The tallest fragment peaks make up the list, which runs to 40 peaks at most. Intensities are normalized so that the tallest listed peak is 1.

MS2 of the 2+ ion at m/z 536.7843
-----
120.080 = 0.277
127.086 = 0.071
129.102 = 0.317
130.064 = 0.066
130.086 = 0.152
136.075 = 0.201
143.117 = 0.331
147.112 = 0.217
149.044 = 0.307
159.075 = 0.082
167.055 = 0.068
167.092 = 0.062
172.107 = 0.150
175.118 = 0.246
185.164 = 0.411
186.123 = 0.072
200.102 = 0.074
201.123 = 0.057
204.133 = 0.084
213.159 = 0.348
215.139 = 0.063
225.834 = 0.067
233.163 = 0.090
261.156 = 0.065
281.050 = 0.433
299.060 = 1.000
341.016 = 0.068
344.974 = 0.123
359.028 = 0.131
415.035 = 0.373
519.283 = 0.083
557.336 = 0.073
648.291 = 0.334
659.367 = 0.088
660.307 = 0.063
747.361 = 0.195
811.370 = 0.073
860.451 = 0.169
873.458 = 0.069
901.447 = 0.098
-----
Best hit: [Carbamidomethyl]-AADVGADLVGK
Conf.: 0.35
Runners-up: none close
Precursor neutral mass: 1071.554 Da
What each peak is:
-----
120.080 = 0.277 n/a
127.086 = 0.071 n/a
129.102 = 0.317 y1-H2O
130.064 = 0.066 n/a
130.086 = 0.152 y1-NH3
136.075 = 0.201 n/a
143.117 = 0.331 n/a
147.112 = 0.217 y1
149.044 = 0.307 n/a
159.075 = 0.082 n/a
167.055 = 0.068 n/a
167.092 = 0.062 n/a
172.107 = 0.150 a2
175.118 = 0.246 n/a
185.164 = 0.411 n/a
186.123 = 0.072 y2-H2O
200.102 = 0.074 b2
201.123 = 0.057 n/a
204.133 = 0.084 y2
213.159 = 0.348 n/a
215.139 = 0.063 n/a
225.834 = 0.067 n/a
233.163 = 0.090 n/a
261.156 = 0.065 n/a
281.050 = 0.433 n/a
299.060 = 1.000 n/a
341.016 = 0.068 n/a
344.974 = 0.123 n/a
359.028 = 0.131 n/a
415.035 = 0.373 n/a
519.283 = 0.083 n/a
557.336 = 0.073 n/a
648.291 = 0.334 n/a
659.367 = 0.088 y7
660.307 = 0.063 n/a
747.361 = 0.195 n/a
811.370 = 0.073 n/a
860.451 = 0.169 n/a
873.458 = 0.069 y9
901.447 = 0.098 n/a
-----

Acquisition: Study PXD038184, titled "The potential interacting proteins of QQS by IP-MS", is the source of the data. Species: Arabidopsis thaliana. Sample conditions: material: anthers; time: flower stage 12-15; extract: immunoprecipitate. enzyme=trypsin. The instrument was LTQ, and the fragmentation method was HCD.